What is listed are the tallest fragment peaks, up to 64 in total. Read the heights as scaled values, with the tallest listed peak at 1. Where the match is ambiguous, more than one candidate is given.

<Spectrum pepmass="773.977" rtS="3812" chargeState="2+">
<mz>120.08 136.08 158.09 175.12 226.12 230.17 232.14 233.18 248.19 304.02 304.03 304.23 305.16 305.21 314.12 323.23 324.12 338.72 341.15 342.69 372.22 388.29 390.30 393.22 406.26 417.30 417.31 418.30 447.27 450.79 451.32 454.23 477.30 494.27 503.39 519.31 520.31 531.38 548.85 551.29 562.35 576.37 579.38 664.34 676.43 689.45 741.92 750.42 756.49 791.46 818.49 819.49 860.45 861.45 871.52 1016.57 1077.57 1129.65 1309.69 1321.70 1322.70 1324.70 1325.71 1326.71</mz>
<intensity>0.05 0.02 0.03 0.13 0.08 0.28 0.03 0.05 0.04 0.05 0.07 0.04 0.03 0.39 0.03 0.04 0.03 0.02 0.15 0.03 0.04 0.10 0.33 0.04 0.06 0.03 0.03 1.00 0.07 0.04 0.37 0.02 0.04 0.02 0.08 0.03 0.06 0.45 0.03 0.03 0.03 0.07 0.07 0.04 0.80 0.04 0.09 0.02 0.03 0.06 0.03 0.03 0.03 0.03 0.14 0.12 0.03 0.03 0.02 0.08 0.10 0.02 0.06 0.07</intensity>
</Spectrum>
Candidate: [TMTpro]-LLPQDPQK[TMTpro]
Estimated probability: 99%
Monoisotopic mass: 1545.9376 Da
Bond coverage: 6 of 7
Source protein: Maleylacetoacetate isomerase (Gstz1, P57113)
Protein positions: 88-95
Observed mass: 1545.939 Da
Order not fixed by the main ion series: P3-Q4
Labelled peaks: 418.30 (b1) | 676.43 (y3) | 531.38 (b2) | 305.21 (cleaved tag) | 451.32 (y1) | 390.30 (a1) | 341.15 (internal-PQD) | 871.52 (b5) | 1016.57 (y6) | 503.39 (a2) | 226.12 (internal-PQ) | 579.38 (y2) | 791.46 (y4) | 756.49 (b4) | 562.35 (y2-NH3) | 1129.65 (y7) | 454.23 (internal-LPQD)

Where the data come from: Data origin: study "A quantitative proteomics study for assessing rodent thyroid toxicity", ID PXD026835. Organism: Rattus norvegicus. Experimental condition: strain: Wistar (RjHan:WI), male; material: liver; fraction: 1. Protein cleavage by trypsin. Fragmentation was carried out by HCD, with Q Exactive HF as the instrument.